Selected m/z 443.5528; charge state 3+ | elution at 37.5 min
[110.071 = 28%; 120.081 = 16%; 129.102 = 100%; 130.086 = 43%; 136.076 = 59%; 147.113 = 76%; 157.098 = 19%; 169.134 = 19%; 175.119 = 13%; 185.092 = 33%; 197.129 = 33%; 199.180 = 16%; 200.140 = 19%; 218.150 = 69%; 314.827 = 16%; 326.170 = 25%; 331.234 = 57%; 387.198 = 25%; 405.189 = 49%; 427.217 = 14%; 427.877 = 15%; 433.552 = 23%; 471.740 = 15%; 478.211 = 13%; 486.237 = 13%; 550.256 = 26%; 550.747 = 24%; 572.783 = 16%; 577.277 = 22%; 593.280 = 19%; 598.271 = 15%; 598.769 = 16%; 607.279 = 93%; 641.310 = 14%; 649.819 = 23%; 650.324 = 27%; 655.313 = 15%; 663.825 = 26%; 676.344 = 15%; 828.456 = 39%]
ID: SPSPFHVVAECR
Confidence: good
Intensity explained: 16%
Backbone bonds with an ion: 5 of 11
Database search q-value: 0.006
Residues the ladder does not order: S1-P2, S3-H6, A9-C11
Marked peaks:
185.092	b2
110.071	H immonium
577.277	y5
157.098	a2
572.783	y10^2
120.081	F immonium
676.344	y6
471.740	y8-H2O^2
175.119	y1
478.211	y4

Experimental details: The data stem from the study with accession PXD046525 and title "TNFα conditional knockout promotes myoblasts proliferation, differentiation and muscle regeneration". Organism of origin: Mus musculus. Recorded for this sample: material: primary myoblasts; genotype: floxed control (Tnf flox); time: 2 days differentiation; extract: cytoplasmic protein fraction. Enzyme: trypsin. Acquisition details: instrument Orbitrap Exploris 480, fragmentation HCD.